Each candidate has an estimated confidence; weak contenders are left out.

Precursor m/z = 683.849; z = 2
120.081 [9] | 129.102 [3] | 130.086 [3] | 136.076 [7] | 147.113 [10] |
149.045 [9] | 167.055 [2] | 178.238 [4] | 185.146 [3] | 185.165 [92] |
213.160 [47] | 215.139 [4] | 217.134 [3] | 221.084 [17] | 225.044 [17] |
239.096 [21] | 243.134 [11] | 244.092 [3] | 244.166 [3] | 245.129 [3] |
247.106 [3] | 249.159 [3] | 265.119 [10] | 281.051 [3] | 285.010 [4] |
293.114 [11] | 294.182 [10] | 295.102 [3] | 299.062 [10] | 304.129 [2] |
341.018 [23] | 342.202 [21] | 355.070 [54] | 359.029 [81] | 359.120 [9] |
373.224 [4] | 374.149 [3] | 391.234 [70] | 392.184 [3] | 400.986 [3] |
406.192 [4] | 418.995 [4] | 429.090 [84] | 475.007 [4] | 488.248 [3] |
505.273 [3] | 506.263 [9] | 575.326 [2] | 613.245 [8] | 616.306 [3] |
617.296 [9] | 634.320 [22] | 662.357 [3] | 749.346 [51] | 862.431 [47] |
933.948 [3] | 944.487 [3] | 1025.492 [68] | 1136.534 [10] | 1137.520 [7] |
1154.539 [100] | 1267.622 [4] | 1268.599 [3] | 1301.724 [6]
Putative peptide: VIEYIDQDPFK 99%
Modified residues: none
Chemical formula: C64H95N13O20
Intensity explained: 63%
Observed mass: 1365.683 Da
Assignments:
120.081,imm(F)
129.102,y1-H2O
130.086,y1-NH3
136.076,imm(Y)
147.113,y1
185.165,a2
213.160,b2
215.139,int. IE-CO
217.134,int. PF-CO
243.134,int. IE
244.092,int. DQ
245.129,int. PF
265.119,int. EY-CO
293.114,int. EY
294.182,y2
342.202,b3
359.120,int. DQD
373.224,y3-H2O
391.234,y3
392.184,int. YID
488.248,y4-H2O
506.263,y4
616.306,y5-H2O
617.296,y5-NH3
634.320,y5
749.346,y6
862.431,y7
1025.492,y8
1136.534,y9-H2O
1137.520,y9-NH3
1154.539,y9
1267.622,y10

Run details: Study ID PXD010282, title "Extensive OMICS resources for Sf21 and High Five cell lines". The study's record names Spodoptera frugiperda and Trichoplusia ni. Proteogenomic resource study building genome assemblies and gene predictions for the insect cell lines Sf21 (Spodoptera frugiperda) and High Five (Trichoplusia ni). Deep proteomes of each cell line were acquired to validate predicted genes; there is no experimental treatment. Sample conditions: strain: High Five; material: cells; extract: tryptic peptides, high pH reversed-phase prefractionated; method: MaxQuant Andromeda peak list, HCD FTMS. The sample was digested using trypsin. Fragment peaks have been charge-reduced to 1+ wherever their charge could be determined.